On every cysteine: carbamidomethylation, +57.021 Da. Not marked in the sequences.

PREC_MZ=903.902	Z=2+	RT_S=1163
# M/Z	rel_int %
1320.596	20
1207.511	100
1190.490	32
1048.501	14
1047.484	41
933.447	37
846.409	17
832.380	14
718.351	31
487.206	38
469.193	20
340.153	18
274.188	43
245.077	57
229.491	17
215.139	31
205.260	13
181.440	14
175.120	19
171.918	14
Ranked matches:
#1 EIDEICNSQTNNDVR: confident
Modified residues: only the fixed ones
Elemental formula: C70H115N23O31S
Calculated monoisotopic mass: 1805.7850 Da
Intensity explained: 80%
Cleavages seen: 8 of 14
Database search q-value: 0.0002
Peak annotations:
- 1207.511: y(10)
- 245.077: DE internal
- 274.188: y(2)
- 1047.484: y(9)
- 487.206: b(4)
- 933.447: y(8)
- 718.351: y(6)
- 215.139: a(2)
- 469.193: b(4)-H2O
- 1320.596: y(11)
- 175.120: y(1)
- 340.153: b(3)-H2O
- 846.409: y(7)

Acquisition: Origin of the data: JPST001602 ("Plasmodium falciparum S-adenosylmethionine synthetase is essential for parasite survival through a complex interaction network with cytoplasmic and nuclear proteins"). Experimental condition: organism: Plasmodium falciparum; strain: NF54; extract: streptavidin pull-down of biotinylated proteins; method: nanoLC-MS/MS Orbitrap Exploris 480 DDA positive mode. Enzymatic digestion was performed using trypsin. Fragmentation technique: HCD.